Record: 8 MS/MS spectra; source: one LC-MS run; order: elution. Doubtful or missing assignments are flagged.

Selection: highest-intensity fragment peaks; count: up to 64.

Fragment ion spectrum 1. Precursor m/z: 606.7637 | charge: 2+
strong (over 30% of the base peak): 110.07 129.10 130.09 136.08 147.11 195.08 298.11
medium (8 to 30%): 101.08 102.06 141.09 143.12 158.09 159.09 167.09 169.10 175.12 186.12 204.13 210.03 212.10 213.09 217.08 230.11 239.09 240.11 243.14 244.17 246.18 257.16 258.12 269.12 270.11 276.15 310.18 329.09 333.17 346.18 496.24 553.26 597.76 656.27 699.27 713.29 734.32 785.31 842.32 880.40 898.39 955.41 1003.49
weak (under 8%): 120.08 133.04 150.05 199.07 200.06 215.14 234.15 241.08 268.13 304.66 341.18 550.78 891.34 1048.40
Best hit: QELEGC(+57.02)YE(+57.02)K, probability 0.75
Explained peaks: immonium E at 102.06, y1-17 at 130.09, immonium C(cam) at 133.04, immonium Y at 136.08, y1 at 147.11, a2 at 230.11, b2-17 at 241.08, y2 at 333.17, y3 at 496.24, prec-18(2+) at 597.76, y4 at 656.27, b6-18 at 699.27, y5 at 713.29, y6 at 842.32, y7 at 955.41, b8-18 at 1048.40

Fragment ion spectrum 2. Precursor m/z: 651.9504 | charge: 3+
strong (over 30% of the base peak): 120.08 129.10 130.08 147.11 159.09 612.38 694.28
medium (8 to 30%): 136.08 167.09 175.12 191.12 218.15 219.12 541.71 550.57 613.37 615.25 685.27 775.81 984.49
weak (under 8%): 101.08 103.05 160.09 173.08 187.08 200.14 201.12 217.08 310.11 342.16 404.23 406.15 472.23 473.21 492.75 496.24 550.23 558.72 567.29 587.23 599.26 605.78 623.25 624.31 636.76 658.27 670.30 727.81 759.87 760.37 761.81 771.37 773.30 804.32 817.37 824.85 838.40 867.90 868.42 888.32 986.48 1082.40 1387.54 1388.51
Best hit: GTFH(+57.02)DDRDDGVDYWAK, probability 0.65; or (+57.02)-GTFHDDRDDGVDYWAK, probability 0.05
Same sequence; the site is what is uncertain.
Explained peaks under the best match: immonium F at 120.08, y1-18 at 129.10, immonium Y at 136.08, y1 at 147.11, immonium W at 159.09, immonium W 13C at 160.09, y2-18 at 200.14, y2-17 at 201.12, y2 at 218.15, H(+57.02)D internal at 310.11, FH(+57.02) internal at 342.16, y3 at 404.23, b9(2+) at 558.72, y4 at 567.29, b10(2+) at 587.23, y14(3+) at 599.26, b5 at 615.25, b11(2+) at 636.76, y11(2+) at 670.30, b12-18(2+) at 685.27, b12(2+) at 694.28, y12(2+) at 727.81, b13(2+) at 775.81, y13(2+) at 824.85, y7 at 838.40, b12 at 1387.54

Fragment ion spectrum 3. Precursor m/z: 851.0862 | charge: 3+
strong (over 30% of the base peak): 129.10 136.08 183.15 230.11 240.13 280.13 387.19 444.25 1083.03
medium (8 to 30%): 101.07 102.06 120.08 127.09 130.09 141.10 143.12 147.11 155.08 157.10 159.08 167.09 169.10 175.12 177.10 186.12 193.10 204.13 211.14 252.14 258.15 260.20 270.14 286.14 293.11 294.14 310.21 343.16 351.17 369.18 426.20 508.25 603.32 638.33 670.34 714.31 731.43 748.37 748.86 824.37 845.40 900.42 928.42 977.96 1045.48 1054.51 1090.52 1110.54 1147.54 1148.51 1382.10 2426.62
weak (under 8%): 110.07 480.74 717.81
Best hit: EKEPIVGSTDYGK(+57.02)DEDSAEALLK, probability 0.20; or EKEPIVGSTDYGKDE(+57.02)DSAEALLK, probability 0.10
Same sequence; the site is what is uncertain.
Explained peaks under the best match: a1 at 102.06, y1-18 at 129.10, y1-17 at 130.09, immonium Y at 136.08, y1 at 147.11, b2-18 at 240.13, b2 at 258.15, y2 at 260.20, PIV internal at 310.21, b3-18 at 369.18, b3 at 387.19, y11(2+) at 638.33, y7 at 731.43, y13(2+) at 748.37, prec-17(3+) at 845.40, y17(2+) at 928.42, y18(2+) at 977.96, y20(2+) at 1083.03, y10 at 1090.52

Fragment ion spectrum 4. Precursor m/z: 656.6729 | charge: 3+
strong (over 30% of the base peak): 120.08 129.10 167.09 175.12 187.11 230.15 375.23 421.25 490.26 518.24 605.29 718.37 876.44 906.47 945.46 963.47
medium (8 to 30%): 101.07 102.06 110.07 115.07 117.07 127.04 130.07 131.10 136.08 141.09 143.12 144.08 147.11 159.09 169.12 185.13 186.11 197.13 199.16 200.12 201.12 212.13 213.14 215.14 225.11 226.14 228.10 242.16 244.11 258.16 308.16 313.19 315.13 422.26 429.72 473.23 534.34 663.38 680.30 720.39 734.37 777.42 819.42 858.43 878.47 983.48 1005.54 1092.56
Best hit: ILH(+57.02)IEGGEVSGTIDDSIR, probability 0.35; or (+57.02)-ILHIEGGEVSGTIDDSIR, probability 0.35
Same sequence; the site is what is uncertain.
Explained peaks under the best match: immonium E at 102.06, immonium H at 110.07, y1 at 175.12, TI-18 internal at 197.13, TI internal at 215.14, y3 at 375.23, b3 at 421.25, y8-18(2+) at 429.72, y4-17 at 473.23, y4 at 490.26, b4 at 534.34, y5 at 605.29, b5 at 663.38, y6 at 718.37, b7 at 777.42, y7 at 819.42, y8-18 at 858.43, y8 at 876.44, a8 at 878.47, b8 at 906.47, y9-18 at 945.46, y9 at 963.47, b9 at 1005.54, b10 at 1092.56

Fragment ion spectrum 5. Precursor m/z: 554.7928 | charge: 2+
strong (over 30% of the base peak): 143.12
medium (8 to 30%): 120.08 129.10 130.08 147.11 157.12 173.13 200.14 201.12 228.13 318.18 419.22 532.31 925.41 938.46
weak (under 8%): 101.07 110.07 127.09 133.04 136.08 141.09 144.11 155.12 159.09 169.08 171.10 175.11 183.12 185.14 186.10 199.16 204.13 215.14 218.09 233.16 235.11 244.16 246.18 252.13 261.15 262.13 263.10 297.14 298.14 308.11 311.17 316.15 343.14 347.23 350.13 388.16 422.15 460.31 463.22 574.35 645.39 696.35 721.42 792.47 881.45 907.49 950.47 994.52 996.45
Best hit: (+57.02)-LGC(+57.02)FNLTVK, probability 0.70
Explained peaks: immonium F at 120.08, y1-18 at 129.10, immonium C(cam) at 133.04, a1 at 143.12, y1 at 147.11, TV-28 internal at 173.13, a2 at 200.14, TV internal at 201.12, LT internal at 215.14, b2 at 228.13, y2 at 246.18, C(+57.02)F internal at 308.11, y3 at 347.23, b3 at 388.16, C(+57.02)FN internal at 422.15, y4 at 460.31, y5 at 574.35, y6 at 721.42, y7 at 881.45

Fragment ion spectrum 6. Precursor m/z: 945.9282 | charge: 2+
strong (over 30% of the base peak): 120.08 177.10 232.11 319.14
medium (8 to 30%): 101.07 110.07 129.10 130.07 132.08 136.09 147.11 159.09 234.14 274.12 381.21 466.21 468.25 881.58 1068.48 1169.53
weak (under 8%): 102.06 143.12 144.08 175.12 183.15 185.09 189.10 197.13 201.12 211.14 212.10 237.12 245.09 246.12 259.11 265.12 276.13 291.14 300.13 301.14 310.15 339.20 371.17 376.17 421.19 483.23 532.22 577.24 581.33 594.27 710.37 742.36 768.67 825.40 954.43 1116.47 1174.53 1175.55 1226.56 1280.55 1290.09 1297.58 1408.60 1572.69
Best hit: (+57.02)-FNFQQTNEDELSFSK, probability 0.70
Explained peaks: immonium Q at 101.07, immonium E at 102.06, immonium F at 120.08, y1 at 147.11, a1 at 177.10, LS internal at 201.12, FQ internal at 276.13, a2 at 291.14, b2 at 319.14, y3 at 381.21, b3 at 466.21, y4 at 468.25, b4-17 at 577.24, y5 at 581.33, b4 at 594.27, y6 at 710.37, y7 at 825.40, y8 at 954.43, y9 at 1068.48, y10 at 1169.53, y11-17 at 1280.55, y11 at 1297.58, y12-17 at 1408.60, y13 at 1572.69

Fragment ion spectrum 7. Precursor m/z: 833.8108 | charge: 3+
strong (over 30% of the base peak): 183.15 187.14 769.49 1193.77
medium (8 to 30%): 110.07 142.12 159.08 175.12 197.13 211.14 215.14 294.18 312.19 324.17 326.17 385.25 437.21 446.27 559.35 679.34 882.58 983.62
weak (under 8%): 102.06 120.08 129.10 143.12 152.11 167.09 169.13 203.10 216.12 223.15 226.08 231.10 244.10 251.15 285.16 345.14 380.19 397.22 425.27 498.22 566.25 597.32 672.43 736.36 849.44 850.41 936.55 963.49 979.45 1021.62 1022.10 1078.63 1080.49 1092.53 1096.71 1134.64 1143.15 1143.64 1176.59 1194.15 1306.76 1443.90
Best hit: ITENGLE(+57.02)IEHIPITLPIIASLR, probability 0.25; or ITENGLEIE(+57.02)HIPITLPIIASLR, probability 0.25; or ITENGLEIEH(+57.02)IPITLPIIASLR, probability 0.20
Same sequence; the site is what is uncertain.
Explained peaks under the best match: immonium E at 102.06, immonium H at 110.07, y1 at 175.12, IP-28 internal at 183.15, a2 at 187.14, b2-18 at 197.13, TE-28 internal at 203.10, IP internal at 211.14, b2 at 215.14, TE internal at 231.10, HI internal at 251.15, NGL internal at 285.16, b3-18 at 326.17, TEN internal at 345.14, IEH internal at 380.19, y7(2+) at 385.25, y4 at 446.27, b5-17 at 498.22, y5 at 559.35, E(+57.02)IEH internal at 566.25, y7 at 769.49, y8 at 882.58, y16(2+) at 936.55, y9 at 983.62, y19(2+) at 1078.63, y10 at 1096.71, y20-17(2+) at 1134.64, y20(2+) at 1143.15, y20(2+) 13C at 1143.64, y11 at 1193.77, y13 at 1443.90

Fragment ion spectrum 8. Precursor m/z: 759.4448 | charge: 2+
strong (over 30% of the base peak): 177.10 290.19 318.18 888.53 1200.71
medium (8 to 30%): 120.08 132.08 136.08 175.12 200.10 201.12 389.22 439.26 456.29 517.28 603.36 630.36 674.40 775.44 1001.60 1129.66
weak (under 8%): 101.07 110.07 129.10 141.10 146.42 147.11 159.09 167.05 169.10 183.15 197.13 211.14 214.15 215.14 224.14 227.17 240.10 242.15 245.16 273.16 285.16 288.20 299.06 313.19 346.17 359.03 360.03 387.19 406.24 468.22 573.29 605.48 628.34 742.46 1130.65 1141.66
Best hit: (+57.02)-FLAQILTAFPALR, probability 0.70
Explained peaks: immonium Q at 101.07, immonium F at 120.08, PA-28 internal at 141.10, PA internal at 169.10, y1 at 175.12, a1 at 177.10, LT-18 internal at 197.13, AQ internal at 200.10, QI-28 internal at 214.15, LT internal at 215.14, IL internal at 227.17, QI internal at 242.15, y2 at 288.20, a2 at 290.19, LAQ internal at 313.19, b2 at 318.18, b3 at 389.22, y4-17 at 439.26, y4 at 456.29, b4 at 517.28, y5 at 603.36, b5 at 630.36, y6 at 674.40, y7 at 775.44, y8 at 888.53, y9 at 1001.60, y10 at 1129.66, y11 at 1200.71

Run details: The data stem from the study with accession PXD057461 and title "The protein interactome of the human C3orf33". Sampled organism(s): Homo sapiens. The sample: strain: U2OS; material: cells; genotype: stable expression of 3xFlag-tagged C3orf33; treatment: anti-Flag affinity purification; medium: DMEM high glucose with 10% FBS; extract: anti-Flag bead eluate (3xFlag peptide competition). The protein sample was treated with trypsin for digestion. Data acquired on Q Exactive.